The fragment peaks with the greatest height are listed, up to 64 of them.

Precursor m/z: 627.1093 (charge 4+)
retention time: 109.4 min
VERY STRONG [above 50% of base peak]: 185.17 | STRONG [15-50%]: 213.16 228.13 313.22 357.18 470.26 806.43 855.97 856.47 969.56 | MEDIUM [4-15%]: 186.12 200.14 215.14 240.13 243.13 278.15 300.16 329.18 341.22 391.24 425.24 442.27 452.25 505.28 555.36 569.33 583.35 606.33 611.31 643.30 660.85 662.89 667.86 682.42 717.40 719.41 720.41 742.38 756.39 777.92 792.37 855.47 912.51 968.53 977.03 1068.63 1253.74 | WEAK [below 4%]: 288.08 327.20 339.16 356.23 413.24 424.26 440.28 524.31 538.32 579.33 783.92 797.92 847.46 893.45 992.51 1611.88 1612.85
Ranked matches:
1. LVLGGLEIVGDDAK[Carbamidomethyl]VIHLTNLMK - very likely, 90%
Mods: carbamidomethylation on K14 | Formula: C112H193N29O33S | Mass error: +1.8 ppm | Cleavages seen: 18 of 22 | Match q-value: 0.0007 | Precursor neutral mass: 2504.408 Da | Order not fixed by the main ion series: L1-V2, L3-G5, M22-K23
Labelled peaks:
a2 185.17
int NL-CO 200.14
b2 213.16
int LT 215.14
int NL 228.13
int LE 243.13
y2 278.15
int GDD 288.08
int GLE 300.16
int VLGG 327.20
int LTN 329.18
int LGGL 341.22
int GGLE 357.18
y3 391.24
int GLEI 413.24
b5 440.28
y11+++ 442.27
y4 505.28
y5 606.33
y11++ 662.89
b7 682.42
y6 719.41
y12++ 720.41
y13++ 777.92
y14-NH3++ 797.92
y14++ 806.43
y15-NH3++ 847.46
y15++ 855.97
y7 856.47
y16++ 912.51
y8 969.56
y17++ 977.03
y9 1068.63
y10 1253.74

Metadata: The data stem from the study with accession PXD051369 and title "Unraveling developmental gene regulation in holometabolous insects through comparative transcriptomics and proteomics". The sample derives from Bombyx mori. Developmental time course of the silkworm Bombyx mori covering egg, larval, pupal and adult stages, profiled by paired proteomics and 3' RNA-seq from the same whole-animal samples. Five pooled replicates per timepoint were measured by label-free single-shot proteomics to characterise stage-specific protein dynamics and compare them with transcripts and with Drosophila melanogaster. Protein cleavage by trypsin. These are HCD spectra acquired on Orbitrap Exploris 480.